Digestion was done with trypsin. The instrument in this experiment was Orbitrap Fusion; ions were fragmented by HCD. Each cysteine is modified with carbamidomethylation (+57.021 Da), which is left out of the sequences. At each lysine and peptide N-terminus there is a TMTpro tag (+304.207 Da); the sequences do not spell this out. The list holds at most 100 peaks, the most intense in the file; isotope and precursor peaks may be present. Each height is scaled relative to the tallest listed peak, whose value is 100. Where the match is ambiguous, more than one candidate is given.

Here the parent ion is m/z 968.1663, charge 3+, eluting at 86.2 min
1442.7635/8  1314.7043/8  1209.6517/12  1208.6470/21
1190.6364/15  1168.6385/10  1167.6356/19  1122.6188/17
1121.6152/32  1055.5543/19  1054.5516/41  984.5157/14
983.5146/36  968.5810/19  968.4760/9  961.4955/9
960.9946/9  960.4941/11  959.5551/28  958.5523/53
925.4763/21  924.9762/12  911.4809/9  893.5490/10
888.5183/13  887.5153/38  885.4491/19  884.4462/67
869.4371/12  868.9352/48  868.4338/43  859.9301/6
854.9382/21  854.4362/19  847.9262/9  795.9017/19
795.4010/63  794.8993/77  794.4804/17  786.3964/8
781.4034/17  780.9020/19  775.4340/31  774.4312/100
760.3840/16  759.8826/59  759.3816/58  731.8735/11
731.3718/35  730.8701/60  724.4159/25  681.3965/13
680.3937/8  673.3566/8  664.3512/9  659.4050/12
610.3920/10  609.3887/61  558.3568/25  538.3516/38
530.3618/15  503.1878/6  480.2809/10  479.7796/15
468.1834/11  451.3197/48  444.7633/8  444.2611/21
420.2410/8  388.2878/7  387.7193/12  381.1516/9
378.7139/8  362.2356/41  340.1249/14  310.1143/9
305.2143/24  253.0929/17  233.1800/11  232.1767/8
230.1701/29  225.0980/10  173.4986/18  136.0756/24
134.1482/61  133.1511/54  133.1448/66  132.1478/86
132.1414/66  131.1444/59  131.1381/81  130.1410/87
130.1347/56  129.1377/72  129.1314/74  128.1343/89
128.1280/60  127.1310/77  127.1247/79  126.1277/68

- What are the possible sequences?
  GPVTDLAYSHDGAFLAVCDASK (99%)

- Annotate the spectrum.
  451.3197 y1+ +K; 538.3516 y2+ +S; 609.3887 y3+ +A; 724.4159 y4+ +D; 884.4462 y5+ +C; 983.5146 y6+ +V; 1054.5516 y7+ +A; 1167.6356 y8+ +L; 1314.7043 y9+ +F; 1442.7635 y11+ +GA; 847.9262 y13++ +HD; 362.2356 b1+ +G; 558.3568 b3+ +PV; 659.4050 b4+ +T; 774.4312 b5+ +D; 887.5153 b6+ +L; 958.5523 b7+ +A; 1121.6152 b8+ +Y; 1208.6470 b9+ +S; 673.3566 b10++ +H; 730.8701 b11++ +D; 759.3816 b12++ +G; 794.8993 b13++ +A; 868.4338 b14++ +F; 924.9762 b15++ +L; 960.4941 b16++ +A; 1190.6364 b9-H2O+; 664.3512 b10-H2O++; 530.3618 a3+; 225.0980 internal-SH; 253.0929 internal-HD; 310.1143 internal-HDG; 340.1249 internal-SHD; 381.1516 internal-HDGA; 503.1878 internal-YSHD; 136.0756 imm. Y; 305.2143 whole tag; 126.1277 reporter ion; 127.1247 reporter ion; 127.1310 reporter ion; 128.1280 reporter ion; 128.1343 reporter ion; 129.1314 reporter ion; 129.1377 reporter ion; 130.1347 reporter ion; 130.1410 reporter ion; 131.1381 reporter ion; 131.1444 reporter ion; 132.1414 reporter ion; 132.1478 reporter ion; 133.1448 reporter ion; 133.1511 reporter ion; 134.1482 reporter ion; 610.3920 y3+ isotope; 731.3718 b11++ isotope; 731.8735 b11++ 2nd isotope; 759.8826 b12++ isotope; 760.3840 b12++ 2nd isotope; 775.4340 b5+ isotope; 795.4010 b13++ isotope; 795.9017 b13++ 2nd isotope; 868.9352 b14++ isotope; 869.4371 b14++ 2nd isotope; 885.4491 y5+ isotope; 888.5183 b6+ isotope; 925.4763 b15++ isotope; 959.5551 b7+ isotope; 960.9946 b16++ isotope; 961.4955 b16++ 2nd isotope; 984.5157 y6+ isotope; 1055.5543 y7+ isotope; 1122.6188 b8+ isotope; 1168.6385 y8+ isotope; 1209.6517 b9+ isotope

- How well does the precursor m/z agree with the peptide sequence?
  The calculated m/z equals 968.1682; accordingly, the error equals -2.0 ppm.

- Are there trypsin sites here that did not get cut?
  Missed sites: 0.